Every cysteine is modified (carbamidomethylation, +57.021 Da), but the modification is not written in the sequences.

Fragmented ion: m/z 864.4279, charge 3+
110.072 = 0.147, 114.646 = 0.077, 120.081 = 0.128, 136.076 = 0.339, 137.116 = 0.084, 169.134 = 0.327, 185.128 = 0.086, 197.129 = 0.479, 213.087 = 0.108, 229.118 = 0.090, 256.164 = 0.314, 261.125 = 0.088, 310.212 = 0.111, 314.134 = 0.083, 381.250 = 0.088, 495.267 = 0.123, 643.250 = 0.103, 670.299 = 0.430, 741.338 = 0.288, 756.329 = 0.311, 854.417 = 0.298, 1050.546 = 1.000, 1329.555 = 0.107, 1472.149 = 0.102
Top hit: FNDEHIPESPYLVPVIAPSDDAR[+10.0083]
Estimated probability: 90%
Mods: a heavy SILAC label on R23
Calculated mass: 2590.2579 Da
Bond coverage: 9 of 22
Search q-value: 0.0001
Measured neutral mass: 2590.262 Da
Order taken from the database: F1-H5, P7-Y11, L12-V13, P14-V15, P18-D21
Fragment annotation:
| m/z | ion |
|---|---|
| 110.072 | imm H |
| 120.081 | imm F |
| 136.076 | imm Y |
| 169.134 | int VP-28 |
| 185.128 | y1 |
| 197.129 | int VP |
| 256.164 | y2 |
| 310.212 | int LVP |
| 314.134 | int PES |
| 381.250 | int PVIA |
| 643.250 | b5 |
| 670.299 | y6 |
| 741.338 | y7 |
| 756.329 | b6 |
| 854.417 | y8 |
| 1050.546 | y10 |
| 1329.555 | b11 |

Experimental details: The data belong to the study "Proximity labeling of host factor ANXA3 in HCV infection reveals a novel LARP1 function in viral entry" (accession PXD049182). Recorded for this sample: organism: Homo sapiens; hepatitis C virus; strain: Huh7.5; material: cell lysate streptavidin pull-down; extract: biotinylated proteins, streptavidin enrichment, in-gel trypsin digest. Protease used: trypsin. The instrument in this experiment was Q Exactive; ions were fragmented by HCD.